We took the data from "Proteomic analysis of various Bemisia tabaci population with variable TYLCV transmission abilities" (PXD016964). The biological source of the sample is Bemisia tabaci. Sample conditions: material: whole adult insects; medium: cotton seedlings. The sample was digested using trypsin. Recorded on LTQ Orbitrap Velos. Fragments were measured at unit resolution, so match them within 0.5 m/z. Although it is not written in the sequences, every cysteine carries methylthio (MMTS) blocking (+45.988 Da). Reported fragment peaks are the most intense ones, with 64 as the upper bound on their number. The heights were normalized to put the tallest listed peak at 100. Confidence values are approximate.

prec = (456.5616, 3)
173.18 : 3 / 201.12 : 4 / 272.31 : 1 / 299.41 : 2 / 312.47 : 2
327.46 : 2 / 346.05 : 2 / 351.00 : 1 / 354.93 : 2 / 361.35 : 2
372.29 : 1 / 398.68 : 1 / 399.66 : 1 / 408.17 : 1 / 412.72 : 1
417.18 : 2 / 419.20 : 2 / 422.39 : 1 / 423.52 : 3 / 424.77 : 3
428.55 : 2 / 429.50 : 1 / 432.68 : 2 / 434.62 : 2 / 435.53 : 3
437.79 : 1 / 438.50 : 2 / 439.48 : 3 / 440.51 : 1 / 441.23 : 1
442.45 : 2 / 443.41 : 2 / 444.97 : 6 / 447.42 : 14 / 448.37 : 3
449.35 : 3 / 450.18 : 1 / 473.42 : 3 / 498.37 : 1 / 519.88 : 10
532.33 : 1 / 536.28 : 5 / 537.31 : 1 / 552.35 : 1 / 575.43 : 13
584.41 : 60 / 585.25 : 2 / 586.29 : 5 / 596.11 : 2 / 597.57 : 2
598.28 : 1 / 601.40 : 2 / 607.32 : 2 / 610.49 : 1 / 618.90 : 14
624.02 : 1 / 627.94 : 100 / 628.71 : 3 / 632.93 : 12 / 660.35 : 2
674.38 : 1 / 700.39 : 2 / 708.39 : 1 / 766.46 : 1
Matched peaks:
y4	536.28
y5	607.32
y9^2	519.88
y10^2	584.41
y11^2	627.94
b2	201.12
b6	660.35
b9^2	473.42
y10-H2O^2	575.43
y11-H2O^2	618.90
a2	173.18
y4 M+1	537.31
Rank 1: ISESDKTAIM[Oxidation]EK
Reliability: confident, 99%
Other candidates: none close
Modifications: oxidation on M10
Elemental formula: C56H98N14O23S
Theoretical neutral mass: 1366.6650 Da
Precursor error: -1.5 ppm
Intensity explained: 64%
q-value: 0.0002
Source protein: Heat shock 70 kDa protein cognate 4 (hsp70, Q45XA6)
Location: 564-575
Taxon: Bemisia tabaci
Neutral mass: 1366.663 Da